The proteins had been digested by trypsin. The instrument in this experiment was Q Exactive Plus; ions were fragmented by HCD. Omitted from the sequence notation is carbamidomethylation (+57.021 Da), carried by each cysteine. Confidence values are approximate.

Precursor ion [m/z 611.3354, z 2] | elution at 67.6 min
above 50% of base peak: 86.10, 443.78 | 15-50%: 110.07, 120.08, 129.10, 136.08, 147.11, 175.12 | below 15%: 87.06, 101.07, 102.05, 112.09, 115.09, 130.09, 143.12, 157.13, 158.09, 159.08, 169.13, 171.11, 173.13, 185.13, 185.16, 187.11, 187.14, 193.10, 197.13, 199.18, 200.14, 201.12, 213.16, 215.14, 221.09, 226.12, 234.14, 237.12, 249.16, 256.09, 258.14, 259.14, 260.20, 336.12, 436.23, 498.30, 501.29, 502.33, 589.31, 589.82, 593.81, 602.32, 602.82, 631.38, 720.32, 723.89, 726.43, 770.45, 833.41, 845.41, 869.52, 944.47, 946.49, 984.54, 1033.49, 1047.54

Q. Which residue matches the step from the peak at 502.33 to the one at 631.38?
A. Subtraction gives 129.05, which matches the residue mass of glutamate (E) (129.04).

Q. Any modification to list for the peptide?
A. Negative.

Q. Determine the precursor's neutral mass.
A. Neutral mass = 2 × (m/z − 1.00728) = 1220.656 Da.

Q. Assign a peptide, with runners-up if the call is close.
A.
  GYDVREIITR (prob. 99%)

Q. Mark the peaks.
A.
y7++	443.78
immonium L/I	86.10
immonium Y	136.08
y1	175.12
int VREI	498.30
a2	193.10
int IT-CO	187.14
int IT	215.14
immonium E	102.05
b3	336.12
y5	631.38
p-NH3++	602.82
y6-NH3	770.45
y8-NH3	984.54
y4	502.33
b8	946.49
b2	221.09
y2-NH3	259.14
y1-NH3	158.09
immonium R-NH3	112.09
b7	833.41
p-H2O++	602.32
b6	720.32
y8++	501.29
int IT-H2O	197.13
b9	1047.54
y7-NH3	869.52

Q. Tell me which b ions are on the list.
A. b2, b3, b6, b7, b8 and b9.

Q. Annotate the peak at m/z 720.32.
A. m/z 720.32 corresponds to b6, i.e. the first 6 residues (GYDVRE), charge 1+.